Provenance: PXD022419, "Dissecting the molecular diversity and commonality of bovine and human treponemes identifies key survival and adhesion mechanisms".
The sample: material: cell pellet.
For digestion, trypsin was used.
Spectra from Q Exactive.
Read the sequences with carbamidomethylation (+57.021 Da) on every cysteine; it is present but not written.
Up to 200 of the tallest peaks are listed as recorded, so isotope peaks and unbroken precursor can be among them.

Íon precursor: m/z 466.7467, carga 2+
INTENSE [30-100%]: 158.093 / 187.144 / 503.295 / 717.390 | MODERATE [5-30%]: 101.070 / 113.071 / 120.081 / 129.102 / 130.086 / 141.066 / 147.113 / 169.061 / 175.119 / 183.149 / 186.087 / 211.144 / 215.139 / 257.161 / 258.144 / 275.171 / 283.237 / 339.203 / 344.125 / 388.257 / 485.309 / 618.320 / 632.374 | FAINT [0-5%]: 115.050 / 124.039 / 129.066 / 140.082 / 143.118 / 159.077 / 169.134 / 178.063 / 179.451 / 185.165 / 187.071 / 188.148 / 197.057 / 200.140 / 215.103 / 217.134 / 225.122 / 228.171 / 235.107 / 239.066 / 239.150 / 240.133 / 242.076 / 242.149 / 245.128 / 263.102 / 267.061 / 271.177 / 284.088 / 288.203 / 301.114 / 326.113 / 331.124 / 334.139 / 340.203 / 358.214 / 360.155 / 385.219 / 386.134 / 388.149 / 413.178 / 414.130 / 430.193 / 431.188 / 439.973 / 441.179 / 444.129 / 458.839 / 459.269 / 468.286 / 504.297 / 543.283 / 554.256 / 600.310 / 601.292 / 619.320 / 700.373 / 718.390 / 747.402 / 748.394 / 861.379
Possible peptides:
1. NADFPIQK | 0.99
Monoisotopic mass: 931.4763 Da; Precursor mass error: +2.7 ppm; Bonds covered: 6 of 7; Neutral mass: 931.479 Da; Order taken from the database: N1-A2
Fragment matches: 158.09 -> a2; 485.31 -> y4; 258.14 -> y2-NH3; 120.08 -> imm(F); 101.07 -> imm(Q); 275.17 -> y2; 186.09 -> b2; 339.20 -> internal PIQ; 257.16 -> y2-H2O; 632.37 -> y5; 129.10 -> y1-H2O; 169.06 -> b2-NH3; 130.09 -> y1-NH3; 388.26 -> y3; 147.11 -> y1; 360.16 -> internal DFP; 301.11 -> b3; 747.40 -> y6; 340.20 -> internal PIQ isotope; 284.09 -> b3-NH3; 358.21 -> internal FPI; 334.14 -> internal ADF